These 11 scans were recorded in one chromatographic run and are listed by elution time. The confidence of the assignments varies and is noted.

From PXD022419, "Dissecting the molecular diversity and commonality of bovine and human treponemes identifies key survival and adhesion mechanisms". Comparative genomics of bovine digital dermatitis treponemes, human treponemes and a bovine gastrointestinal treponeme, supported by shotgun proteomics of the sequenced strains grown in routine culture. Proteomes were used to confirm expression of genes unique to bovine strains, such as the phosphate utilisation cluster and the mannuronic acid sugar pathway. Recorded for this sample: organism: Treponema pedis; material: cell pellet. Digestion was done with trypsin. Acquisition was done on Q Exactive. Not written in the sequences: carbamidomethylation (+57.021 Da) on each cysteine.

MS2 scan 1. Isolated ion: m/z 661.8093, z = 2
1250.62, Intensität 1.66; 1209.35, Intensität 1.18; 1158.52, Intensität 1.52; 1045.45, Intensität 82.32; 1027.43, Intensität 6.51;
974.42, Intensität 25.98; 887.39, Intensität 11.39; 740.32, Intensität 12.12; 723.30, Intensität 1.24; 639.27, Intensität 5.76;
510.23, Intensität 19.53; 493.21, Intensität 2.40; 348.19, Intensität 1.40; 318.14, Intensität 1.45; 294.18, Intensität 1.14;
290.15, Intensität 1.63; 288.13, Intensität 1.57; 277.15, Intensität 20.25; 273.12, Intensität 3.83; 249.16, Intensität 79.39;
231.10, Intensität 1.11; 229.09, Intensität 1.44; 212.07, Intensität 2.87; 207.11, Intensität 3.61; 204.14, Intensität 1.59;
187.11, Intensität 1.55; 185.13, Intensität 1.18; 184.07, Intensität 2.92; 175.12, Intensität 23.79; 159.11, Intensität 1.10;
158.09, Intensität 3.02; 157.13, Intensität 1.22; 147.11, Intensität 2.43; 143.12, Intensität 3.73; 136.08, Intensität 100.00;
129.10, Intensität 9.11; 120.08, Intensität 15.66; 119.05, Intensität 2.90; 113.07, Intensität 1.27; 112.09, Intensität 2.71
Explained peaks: y1 = 175.12; y2 = 290.15; y4 = 510.23; y5 = 639.27; y6 = 740.32; y7 = 887.39; y8 = 974.42; y9 = 1045.45; b2 = 277.15; b3 = 348.19; y1-NH3 = 158.09; y2-NH3 = 273.12; y4-NH3 = 493.21; y6-NH3 = 723.30; a2 = 249.16; internal-IA-CO = 157.13; internal-IA = 185.13; internal-TE = 231.10; immonium R-NH3 = 112.09; immonium F = 120.08; immonium Y = 136.08
Possible sequences:
* YIASFTEGYDR with an M+1 precursor (99%)
Modifications: none
Formula: C60H84N14O20
Monoisotopic mass: 1320.5986 Da
Source protein: Putative phosphate acyltransferase (plsC, S6A200)
Residues whose order the peaks leave open: Y1-I2, G8-Y9

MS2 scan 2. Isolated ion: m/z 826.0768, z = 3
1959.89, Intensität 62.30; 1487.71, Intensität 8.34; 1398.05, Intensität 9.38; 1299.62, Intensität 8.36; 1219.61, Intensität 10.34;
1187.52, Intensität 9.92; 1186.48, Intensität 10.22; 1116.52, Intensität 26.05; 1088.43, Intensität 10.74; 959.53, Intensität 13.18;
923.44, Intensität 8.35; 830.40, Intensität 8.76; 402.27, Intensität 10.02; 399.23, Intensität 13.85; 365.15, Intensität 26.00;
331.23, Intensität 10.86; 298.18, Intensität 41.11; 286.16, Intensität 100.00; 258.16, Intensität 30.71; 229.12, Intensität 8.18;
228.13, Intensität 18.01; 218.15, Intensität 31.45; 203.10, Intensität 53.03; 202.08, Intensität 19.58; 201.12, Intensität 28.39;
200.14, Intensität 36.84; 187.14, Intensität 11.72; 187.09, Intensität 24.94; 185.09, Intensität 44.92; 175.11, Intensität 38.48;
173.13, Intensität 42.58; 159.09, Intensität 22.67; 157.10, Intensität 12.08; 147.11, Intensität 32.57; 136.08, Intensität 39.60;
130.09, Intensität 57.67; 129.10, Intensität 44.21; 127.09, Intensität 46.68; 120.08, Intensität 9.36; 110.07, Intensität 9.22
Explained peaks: y1 = 147.11; y2 = 218.15; y3 = 331.23; y4 = 402.27; y9 = 959.53; y17++ = 923.44; y18 = 1959.89; b2 = 203.10; y1-H2O = 129.10; y1-NH3 = 130.09; y2-H2O = 200.14; y2-NH3 = 201.12; b2-H2O = 185.09; b3-H2O = 298.18; b4-H2O = 399.23; a2 = 175.11; internal-VE = 229.12; immonium H = 110.07
Possible sequences:
* TTLTVNGMACAHCVSIVEEALAK with an M+1 precursor (90%)
Modifications: only the fixed ones
Formula: C103H175N29O35S3
Monoisotopic mass: 2474.1968 Da
Source protein: P-type Cu(2+) transporter (TPE_0417, S5ZY36)
Residues whose order the peaks leave open: L3-V5, G7-V14, S15-E19

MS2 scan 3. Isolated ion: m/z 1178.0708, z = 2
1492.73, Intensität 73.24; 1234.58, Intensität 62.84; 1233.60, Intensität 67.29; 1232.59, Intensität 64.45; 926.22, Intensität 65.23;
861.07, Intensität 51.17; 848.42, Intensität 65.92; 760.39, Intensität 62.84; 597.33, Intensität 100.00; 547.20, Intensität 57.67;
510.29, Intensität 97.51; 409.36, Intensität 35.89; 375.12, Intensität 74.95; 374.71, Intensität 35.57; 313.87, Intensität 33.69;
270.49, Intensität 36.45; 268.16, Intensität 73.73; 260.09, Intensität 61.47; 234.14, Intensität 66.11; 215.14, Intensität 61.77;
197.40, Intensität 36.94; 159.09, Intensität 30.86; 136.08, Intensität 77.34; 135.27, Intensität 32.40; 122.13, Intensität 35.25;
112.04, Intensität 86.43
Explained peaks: y2 = 234.14; y4 = 510.29; y5 = 597.33; y6 = 760.39; b2 = 215.14; b3-H2O = 268.16; internal-DSG = 260.09; internal-DSGD = 375.12; immonium Y = 136.08; immonium W = 159.09
Possible sequences:
* ITADSGDIYWGQTVSYSYLSK with an M+1 precursor (75%)
* ITADSGDIYWGQ[Deamidated]TVSYSYLSK (10%)
Source protein: Probable ATP-binding protein YbiT (TPE_1944, S6A0Y1)

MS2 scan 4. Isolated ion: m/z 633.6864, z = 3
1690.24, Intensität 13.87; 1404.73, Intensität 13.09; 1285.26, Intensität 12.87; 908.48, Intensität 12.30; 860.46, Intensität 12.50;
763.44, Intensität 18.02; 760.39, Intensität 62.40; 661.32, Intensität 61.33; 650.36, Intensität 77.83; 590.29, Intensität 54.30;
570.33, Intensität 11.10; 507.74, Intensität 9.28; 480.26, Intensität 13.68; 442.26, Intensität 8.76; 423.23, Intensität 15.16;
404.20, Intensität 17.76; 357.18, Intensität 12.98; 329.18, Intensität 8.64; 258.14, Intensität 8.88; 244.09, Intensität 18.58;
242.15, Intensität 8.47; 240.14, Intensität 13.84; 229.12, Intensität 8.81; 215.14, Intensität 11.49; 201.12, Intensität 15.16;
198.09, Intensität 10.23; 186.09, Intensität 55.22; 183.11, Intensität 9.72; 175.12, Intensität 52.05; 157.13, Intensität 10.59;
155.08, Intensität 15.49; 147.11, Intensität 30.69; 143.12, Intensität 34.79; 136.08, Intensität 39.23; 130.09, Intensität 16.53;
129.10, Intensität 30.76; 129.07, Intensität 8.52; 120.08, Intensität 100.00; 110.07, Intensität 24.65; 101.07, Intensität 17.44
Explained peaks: y1 = 175.12; y6 = 590.29; y7 = 661.32; y8 = 760.39; b3 = 329.18; b5 = 570.33; b2-H2O = 198.09; b8-H2O = 908.48; a1 = 101.07; internal-IEN = 357.18
Possible sequences:
* QSLQIIENIVVAGTGAER with an M+1 precursor (90%)
Modifications: none
Formula: C81H140N24O28
Monoisotopic mass: 1897.0269 Da
Source protein: Methyl-accepting chemotaxis protein (TPE_0925, S6A3B7)
Residues whose order the peaks leave open: Q1-L3, Q4-I5, I6-V10, G13-E17

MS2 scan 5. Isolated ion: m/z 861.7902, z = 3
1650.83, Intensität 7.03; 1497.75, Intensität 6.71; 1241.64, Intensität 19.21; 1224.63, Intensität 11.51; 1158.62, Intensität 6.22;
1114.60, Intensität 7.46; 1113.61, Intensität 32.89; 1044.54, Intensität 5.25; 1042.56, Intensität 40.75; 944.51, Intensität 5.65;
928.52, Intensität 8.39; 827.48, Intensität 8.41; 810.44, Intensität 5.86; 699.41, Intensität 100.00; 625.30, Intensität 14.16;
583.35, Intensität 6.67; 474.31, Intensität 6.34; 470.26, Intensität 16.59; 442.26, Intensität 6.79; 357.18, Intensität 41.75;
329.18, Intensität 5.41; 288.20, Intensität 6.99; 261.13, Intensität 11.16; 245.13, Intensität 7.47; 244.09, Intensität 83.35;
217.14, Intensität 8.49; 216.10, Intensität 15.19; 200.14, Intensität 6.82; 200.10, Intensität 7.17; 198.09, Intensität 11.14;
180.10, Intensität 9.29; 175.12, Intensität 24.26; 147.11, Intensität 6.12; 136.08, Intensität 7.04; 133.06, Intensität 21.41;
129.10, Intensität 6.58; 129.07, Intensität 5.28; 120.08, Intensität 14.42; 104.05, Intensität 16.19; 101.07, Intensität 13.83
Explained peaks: y1 = 175.12; y2 = 288.20; y4 = 474.31; y6 = 699.41; y7 = 827.48; y8 = 928.52; y9 = 1042.56; y10 = 1113.61; b2 = 244.09; b3 = 357.18; b4 = 470.26; b5 = 583.35; y7-NH3 = 810.44; y11-NH3 = 1224.63; a2 = 216.10; a3 = 329.18; a4 = 442.26; internal-AQ = 200.10; internal-ML-CO = 217.14; internal-ML = 245.13; immonium Q = 101.07; immonium M = 104.05
Possible sequences:
* N[Deamidated]QILIQSGTAMLAQANTQPQSVIR (90%)
* NQ[Deamidated]ILIQSGTAMLAQANTQPQSVIR (10%)
Modifications: deamidation on N1
Formula: C109H187N33O37S
Monoisotopic mass: 2582.3486 Da
Source protein: Flagellin (TPE_2206, S5ZWC7)
Residues whose order the peaks leave open: N1-Q2, Q6-Q14, P19-Q20, S21-V22

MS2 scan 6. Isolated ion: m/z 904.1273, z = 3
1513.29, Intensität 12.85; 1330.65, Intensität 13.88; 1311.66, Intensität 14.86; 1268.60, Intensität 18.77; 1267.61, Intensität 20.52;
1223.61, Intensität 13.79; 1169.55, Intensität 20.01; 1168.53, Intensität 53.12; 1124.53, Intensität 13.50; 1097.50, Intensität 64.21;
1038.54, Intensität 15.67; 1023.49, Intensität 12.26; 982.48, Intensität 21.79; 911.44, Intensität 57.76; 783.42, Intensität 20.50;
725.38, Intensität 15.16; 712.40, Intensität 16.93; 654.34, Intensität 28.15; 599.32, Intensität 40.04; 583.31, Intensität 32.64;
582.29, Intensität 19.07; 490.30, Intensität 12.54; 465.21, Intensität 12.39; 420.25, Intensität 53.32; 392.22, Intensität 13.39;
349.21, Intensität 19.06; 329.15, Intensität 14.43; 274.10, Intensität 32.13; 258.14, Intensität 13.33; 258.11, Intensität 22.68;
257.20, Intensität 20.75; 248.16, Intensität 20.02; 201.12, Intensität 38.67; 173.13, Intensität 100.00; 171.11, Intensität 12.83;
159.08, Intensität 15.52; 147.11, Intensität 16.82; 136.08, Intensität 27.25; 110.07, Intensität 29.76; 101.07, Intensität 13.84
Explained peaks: y1 = 147.11; y2 = 248.16; y3 = 349.21; y4 = 420.25; y5 = 583.31; y6 = 654.34; y7 = 725.38; y9 = 911.44; y10 = 982.48; y11 = 1097.50; y13 = 1267.61; b7 = 599.32; b8 = 712.40; b7-NH3 = 582.29; b12-H2O = 1038.54; b15-H2O = 1311.66; a1 = 101.07; internal-AS = 159.08; internal-VA = 171.11; internal-SI-CO = 173.13; internal-SI = 201.12; internal-ADA = 258.11; internal-GSI = 258.14; internal-TGD = 274.10; internal-AGEA = 329.15; immonium Y = 136.08
Possible sequences:
* QGGGSIVIASSVTGDIVADAGEAAYATTK with an M+1 precursor (99%)
Modifications: none
Formula: C115H189N31O44
Monoisotopic mass: 2708.3505 Da
Source protein: 3-oxoacyl-[acyl-carrier protein] reductase (fabG, S6A3A6)
Residues whose order the peaks leave open: Q1-V7, A9-I16, V17-A18, G21-E22

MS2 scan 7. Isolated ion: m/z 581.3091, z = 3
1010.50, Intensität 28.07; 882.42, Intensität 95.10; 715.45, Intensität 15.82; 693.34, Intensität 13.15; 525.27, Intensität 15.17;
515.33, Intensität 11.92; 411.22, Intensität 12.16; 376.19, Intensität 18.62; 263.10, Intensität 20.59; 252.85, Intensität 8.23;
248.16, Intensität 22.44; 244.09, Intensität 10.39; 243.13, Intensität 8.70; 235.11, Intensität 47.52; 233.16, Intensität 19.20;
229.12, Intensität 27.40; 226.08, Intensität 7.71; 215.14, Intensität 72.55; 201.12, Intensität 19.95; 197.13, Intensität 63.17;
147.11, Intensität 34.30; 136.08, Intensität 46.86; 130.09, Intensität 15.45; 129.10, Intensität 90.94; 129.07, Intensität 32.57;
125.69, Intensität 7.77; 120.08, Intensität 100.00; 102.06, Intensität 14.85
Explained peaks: y1 = 147.11; y2 = 248.16; y3 = 411.22; y4 = 525.27; y7 = 882.42; y8 = 1010.50; y11++ = 693.34; b2 = 243.13; y1-H2O = 129.10; y1-NH3 = 130.09; a1 = 102.06; a2 = 215.14; internal-ID-CO = 201.12; internal-EN-H2O = 226.08; internal-ID = 229.12; internal-DF-CO = 235.11; internal-EN = 244.09; internal-DF = 263.10; internal-IDF = 376.19; immonium F = 120.08; immonium Y = 136.08
Possible sequences:
* EIIDFIKDLENYTK with an M+1 precursor (99%)
Modifications: none
Formula: C80H125N17O26
Monoisotopic mass: 1739.8982 Da
Source protein: TldD/PmbA (TPE_2187, S6A4Q5)
Residues whose order the peaks leave open: E1-I2, D4-I6, D8-E10

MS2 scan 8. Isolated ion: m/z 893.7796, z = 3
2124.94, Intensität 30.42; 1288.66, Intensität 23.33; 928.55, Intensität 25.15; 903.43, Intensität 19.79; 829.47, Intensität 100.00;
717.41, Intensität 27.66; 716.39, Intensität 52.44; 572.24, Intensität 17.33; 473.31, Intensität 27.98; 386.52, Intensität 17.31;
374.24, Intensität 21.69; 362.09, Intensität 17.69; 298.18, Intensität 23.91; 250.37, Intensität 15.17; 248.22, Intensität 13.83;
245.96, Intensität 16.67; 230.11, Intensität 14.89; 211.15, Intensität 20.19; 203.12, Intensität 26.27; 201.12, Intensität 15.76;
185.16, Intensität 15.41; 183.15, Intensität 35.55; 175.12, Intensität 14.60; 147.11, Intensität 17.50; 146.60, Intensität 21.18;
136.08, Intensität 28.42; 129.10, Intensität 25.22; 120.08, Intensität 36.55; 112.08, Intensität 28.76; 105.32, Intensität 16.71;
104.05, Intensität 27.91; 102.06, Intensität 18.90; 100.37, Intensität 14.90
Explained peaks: y1 = 147.11; y3 = 374.24; y4 = 473.31; y7 = 716.39; y8 = 829.47; y9 = 928.55; y1-H2O = 129.10; internal-PIS = 298.18; immonium E = 102.06; immonium M = 104.05; immonium Y = 136.08
Possible sequences:
* NGEDLYCAVPISMTQAVLGGEVNIK with an M+1 precursor (90%)
Modifications: only the fixed ones
Formula: C115H188N30O39S2
Monoisotopic mass: 2677.3091 Da
Source protein: Chaperone protein DnaJ (dnaJ, S5ZPD9)
Residues whose order the peaks leave open: N1-A16, G19-E21, N23-I24

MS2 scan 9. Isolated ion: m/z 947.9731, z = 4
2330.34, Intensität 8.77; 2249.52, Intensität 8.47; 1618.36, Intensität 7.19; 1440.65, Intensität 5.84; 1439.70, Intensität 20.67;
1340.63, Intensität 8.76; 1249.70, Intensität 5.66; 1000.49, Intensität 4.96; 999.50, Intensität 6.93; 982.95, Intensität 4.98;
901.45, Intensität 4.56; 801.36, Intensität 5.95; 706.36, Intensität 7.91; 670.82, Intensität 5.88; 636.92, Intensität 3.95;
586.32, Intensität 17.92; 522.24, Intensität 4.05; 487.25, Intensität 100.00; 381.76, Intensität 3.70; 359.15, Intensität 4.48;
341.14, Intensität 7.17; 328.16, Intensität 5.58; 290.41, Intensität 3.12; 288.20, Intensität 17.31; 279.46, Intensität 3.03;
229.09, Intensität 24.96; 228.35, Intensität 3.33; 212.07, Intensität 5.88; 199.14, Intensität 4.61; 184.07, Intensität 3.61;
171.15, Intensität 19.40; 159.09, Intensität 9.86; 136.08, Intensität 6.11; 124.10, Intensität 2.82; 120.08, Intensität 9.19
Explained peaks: y5 = 487.25; y6 = 586.32; b2 = 199.14; b9 = 999.50; b12 = 1340.63; b12++ = 670.82; b13 = 1439.70; y8-H2O = 901.45; a2 = 171.15; internal-PGGE = 341.14; immonium F = 120.08; immonium W = 159.09
Possible sequences:
* VVGSFCIHVPDEVVVAGGAIATGLCSGSQFWVPGGEK with an M+2 precursor (60%)

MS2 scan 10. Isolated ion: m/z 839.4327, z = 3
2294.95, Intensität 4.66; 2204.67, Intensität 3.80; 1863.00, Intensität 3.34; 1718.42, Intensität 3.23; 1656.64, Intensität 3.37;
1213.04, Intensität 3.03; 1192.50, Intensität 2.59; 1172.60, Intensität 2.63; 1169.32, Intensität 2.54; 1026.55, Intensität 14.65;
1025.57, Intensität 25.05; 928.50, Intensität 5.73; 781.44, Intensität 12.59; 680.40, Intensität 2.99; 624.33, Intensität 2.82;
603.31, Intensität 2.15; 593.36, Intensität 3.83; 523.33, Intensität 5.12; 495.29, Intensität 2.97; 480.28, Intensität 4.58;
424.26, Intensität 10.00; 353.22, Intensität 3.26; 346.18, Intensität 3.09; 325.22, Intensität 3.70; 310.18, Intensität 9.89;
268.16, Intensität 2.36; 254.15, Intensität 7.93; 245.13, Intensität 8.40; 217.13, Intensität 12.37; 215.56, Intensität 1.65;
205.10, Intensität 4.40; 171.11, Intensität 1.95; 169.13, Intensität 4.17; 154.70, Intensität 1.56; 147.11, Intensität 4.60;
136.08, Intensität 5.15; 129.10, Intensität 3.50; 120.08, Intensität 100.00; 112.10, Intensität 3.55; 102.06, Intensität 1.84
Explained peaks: y1 = 147.11; y2 = 310.18; y4 = 480.28; y5 = 593.36; y6 = 680.40; y7 = 781.44; y8 = 928.50; y9 = 1025.57; b2 = 171.11; b3 = 268.16; b5 = 424.26; b6 = 523.33; y1-H2O = 129.10; internal-FP-CO = 217.13; internal-FP = 245.13; internal-PVG = 254.15; internal-PFT = 346.18; internal-PVGV = 353.22; internal-PFTSIG = 603.31; immonium E = 102.06; immonium F = 120.08; immonium Y = 136.08
Possible sequences:
* VAPVGVAAETEGDFFPFTSIGLYK with an M+1 precursor (99%)
Modifications: none
Formula: C119H175N25O35
Monoisotopic mass: 2514.2682 Da
Source protein: Signal peptide peptidase SppA (sppA, S5ZZ90)
Residues whose order the peaks leave open: V1-A2, V4-G5, A7-F15, G21-L22

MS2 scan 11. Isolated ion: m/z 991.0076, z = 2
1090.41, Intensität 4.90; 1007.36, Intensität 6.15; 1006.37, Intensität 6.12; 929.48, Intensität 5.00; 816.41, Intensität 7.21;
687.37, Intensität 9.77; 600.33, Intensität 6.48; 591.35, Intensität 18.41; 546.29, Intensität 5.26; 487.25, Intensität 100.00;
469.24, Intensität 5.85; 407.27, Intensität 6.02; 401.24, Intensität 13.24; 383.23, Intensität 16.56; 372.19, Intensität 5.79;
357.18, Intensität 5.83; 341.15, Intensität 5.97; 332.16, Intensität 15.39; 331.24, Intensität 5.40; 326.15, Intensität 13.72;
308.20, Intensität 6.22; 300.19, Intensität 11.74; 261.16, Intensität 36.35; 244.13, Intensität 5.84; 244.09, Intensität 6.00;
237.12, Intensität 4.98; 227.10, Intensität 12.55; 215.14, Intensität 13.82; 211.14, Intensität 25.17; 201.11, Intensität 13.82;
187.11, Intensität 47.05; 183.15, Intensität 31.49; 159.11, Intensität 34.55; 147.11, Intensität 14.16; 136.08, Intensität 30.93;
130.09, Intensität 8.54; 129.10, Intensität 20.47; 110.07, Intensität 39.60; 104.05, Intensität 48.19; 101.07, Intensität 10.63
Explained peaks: y1 = 147.11; y2 = 261.16; y4 = 487.25; y5 = 600.33; y6 = 687.37; y7 = 816.41; b2 = 187.11; b3 = 300.19; b4 = 401.24; y1-H2O = 129.10; y1-NH3 = 130.09; y2-NH3 = 244.13; y3-H2O = 372.19; y4-H2O = 469.24; b4-H2O = 383.23; b5-H2O = 546.29; a2 = 159.11; internal-LP-CO = 183.15; internal-LP = 211.14; internal-LT = 215.14; internal-PE = 227.10; internal-DQ = 244.09; internal-PEN = 341.15; internal-DQL = 357.18; immonium Q = 101.07; immonium M = 104.05; immonium Y = 136.08
Possible sequences:
* SVLTYMDQLLESLPENK with an M+1 precursor (99%)
Modifications: none
Formula: C87H142N20O30S
Monoisotopic mass: 1978.9921 Da
Source protein: Uncharacterized protein (TPE_1918, S5ZP45)
Residues whose order the peaks leave open: S1-V2, Y5-L10, P14-E15